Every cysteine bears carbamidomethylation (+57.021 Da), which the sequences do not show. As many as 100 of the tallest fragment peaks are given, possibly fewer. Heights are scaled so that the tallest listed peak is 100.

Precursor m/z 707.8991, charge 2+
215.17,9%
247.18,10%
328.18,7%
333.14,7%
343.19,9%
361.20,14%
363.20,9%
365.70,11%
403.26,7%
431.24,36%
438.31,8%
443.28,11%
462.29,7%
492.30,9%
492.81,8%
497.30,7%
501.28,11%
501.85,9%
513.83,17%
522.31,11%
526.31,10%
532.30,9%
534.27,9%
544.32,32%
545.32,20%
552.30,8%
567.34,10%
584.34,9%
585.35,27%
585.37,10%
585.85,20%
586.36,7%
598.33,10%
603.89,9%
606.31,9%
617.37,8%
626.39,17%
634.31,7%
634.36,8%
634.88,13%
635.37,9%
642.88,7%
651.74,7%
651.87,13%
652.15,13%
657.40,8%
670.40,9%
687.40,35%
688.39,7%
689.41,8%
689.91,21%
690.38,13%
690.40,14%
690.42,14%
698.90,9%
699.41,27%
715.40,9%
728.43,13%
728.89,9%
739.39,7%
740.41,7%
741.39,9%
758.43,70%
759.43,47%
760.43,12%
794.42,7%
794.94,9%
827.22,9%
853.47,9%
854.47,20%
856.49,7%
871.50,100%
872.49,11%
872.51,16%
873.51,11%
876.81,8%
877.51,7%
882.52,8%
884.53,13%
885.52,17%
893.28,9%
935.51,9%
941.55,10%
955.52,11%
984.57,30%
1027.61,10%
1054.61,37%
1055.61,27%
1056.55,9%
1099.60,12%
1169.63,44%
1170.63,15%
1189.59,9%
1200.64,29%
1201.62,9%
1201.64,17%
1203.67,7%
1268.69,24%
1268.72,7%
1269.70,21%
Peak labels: {"361.20": "y3 +DVQ", "687.40": "y6 +RGI", "758.43": "y7 +A", "871.50": "y8 +L", "984.57": "y9 +L", "492.81": "y9++", "1099.60": "y10 +D", "1200.64": "y11 +T", "215.17": "b2 +IT", "431.24": "b4 +TD", "544.32": "b5 +L", "657.40": "b6 +L", "728.43": "b7 +A", "884.53": "b8 +R", "941.55": "b9 +G", "1054.61": "b10 +I", "1169.63": "b11 +D", "1268.69": "b12 +V", "343.19": "y3-H2O", "740.41": "y7-H2O", "741.39": "y7-NH3", "853.47": "y8-H2O", "854.47": "y8-NH3", "526.31": "b5-H2O", "403.26": "a4", "856.49": "a8", "698.90": "precursor-H2O++", "688.39": "y6 isotope", "872.49": "y8 isotope", "1055.61": "b10 isotope", "1170.63": "b11 isotope", "1201.62": "y11 isotope"}
Rank 1: ITTDLLARGIDVQ, 0.99
Theoretical neutral mass: 1413.7827 Da
Error: +0.6 ppm
Explained intensity: 46%
Bonds covered: 11 of 12
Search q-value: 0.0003
Neutral mass: 1413.784 Da
Peptide ends: one end was not made by the enzyme
Order not fixed by the main ion series: I1-T2

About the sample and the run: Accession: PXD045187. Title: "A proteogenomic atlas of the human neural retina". Organism: Homo sapiens. Recorded for this sample: material: neural retina; clinical group: healthy (no visual impairment). Proteolytic enzyme: chymotrypsin. Instrument used: timsTOF Pro 2. Fragment m/z values are accurate only to about 0.5.